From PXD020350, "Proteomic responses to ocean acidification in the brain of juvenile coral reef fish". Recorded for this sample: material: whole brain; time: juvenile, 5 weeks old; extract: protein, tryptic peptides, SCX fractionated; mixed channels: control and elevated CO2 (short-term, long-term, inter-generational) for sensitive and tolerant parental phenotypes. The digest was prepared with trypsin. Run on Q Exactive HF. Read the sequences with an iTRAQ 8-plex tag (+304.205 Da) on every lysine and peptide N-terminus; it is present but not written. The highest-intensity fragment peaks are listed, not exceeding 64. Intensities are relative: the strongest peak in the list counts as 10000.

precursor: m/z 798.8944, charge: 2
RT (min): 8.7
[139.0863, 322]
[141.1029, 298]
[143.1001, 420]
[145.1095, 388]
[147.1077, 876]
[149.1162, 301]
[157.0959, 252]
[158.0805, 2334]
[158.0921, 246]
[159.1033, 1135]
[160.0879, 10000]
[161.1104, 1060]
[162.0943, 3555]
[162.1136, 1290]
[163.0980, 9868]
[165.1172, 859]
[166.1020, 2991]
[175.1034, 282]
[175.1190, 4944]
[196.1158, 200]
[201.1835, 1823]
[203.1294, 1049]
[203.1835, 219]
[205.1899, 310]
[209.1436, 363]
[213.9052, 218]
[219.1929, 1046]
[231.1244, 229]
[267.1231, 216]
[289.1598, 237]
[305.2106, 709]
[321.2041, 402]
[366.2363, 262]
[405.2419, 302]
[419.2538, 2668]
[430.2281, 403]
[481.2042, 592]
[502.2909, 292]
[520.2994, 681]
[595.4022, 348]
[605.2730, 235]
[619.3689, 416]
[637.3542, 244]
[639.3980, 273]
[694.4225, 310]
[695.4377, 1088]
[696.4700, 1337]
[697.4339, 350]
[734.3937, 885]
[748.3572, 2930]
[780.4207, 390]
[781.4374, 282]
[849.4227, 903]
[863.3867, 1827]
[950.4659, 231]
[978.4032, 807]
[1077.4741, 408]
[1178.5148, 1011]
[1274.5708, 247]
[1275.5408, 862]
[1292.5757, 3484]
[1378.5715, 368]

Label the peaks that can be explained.
- y1 +R, 175.1190
- y7, 748.3572
- y8 +D, 863.3867
- y9 +D, 978.4032
- y10 +V, 1077.4741
- y11 +T, 1178.5148
- b1 +N, 419.2538
- b2 +T, 520.2994
- b3 +V, 619.3689
- b4 +D, 734.3937
- b5 +D, 849.4227
- b6 +T, 950.4659
- y1-17, 158.0921
- b2-18, 502.2909
- intact tag, 305.2106

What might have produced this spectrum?
NTVDDTGTQADR
Certainty: 0.99
Other possibilities: none found